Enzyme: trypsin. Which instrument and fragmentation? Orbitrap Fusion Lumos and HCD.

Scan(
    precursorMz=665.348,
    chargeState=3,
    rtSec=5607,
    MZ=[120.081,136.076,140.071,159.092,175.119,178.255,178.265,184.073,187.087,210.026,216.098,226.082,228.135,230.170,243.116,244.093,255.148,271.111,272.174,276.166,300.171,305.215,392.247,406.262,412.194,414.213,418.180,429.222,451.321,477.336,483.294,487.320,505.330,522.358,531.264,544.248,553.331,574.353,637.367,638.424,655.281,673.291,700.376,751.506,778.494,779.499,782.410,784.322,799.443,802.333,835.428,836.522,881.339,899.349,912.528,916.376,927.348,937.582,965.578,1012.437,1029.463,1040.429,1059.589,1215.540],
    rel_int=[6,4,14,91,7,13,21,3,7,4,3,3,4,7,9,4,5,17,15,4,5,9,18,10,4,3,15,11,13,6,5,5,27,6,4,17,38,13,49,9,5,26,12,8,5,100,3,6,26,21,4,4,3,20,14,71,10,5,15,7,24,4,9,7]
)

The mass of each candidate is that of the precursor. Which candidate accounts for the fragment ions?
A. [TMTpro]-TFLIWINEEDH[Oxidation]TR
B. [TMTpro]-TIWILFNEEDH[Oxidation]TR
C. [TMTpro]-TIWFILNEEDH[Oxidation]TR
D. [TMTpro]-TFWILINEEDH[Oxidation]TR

Candidate A.

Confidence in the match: good, 90%
Identified fragments: 120.08 immonium F, 159.09 immonium W, 175.12 y1, 216.10 internal NE-CO, 226.08 internal NE-H2O, 228.14 internal IN, 244.09 internal NE, 272.17 internal IW-CO, 276.17 y2, 300.17 internal IW, 305.22 whole tag, 406.26 b1, 412.19 y3-NH3, 414.21 internal WIN, 429.22 y3, 544.25 y4, 553.33 b2, 638.42 a3, 655.28 y5-H2O, 673.29 y5, 751.51 a4, 779.50 b4, 784.32 y6-H2O, 802.33 y6, 899.35 y7-NH3, 916.38 y7, 937.58 a5, 965.58 b5, 1012.44 y8-NH3, 1029.46 y8, 1215.54 y9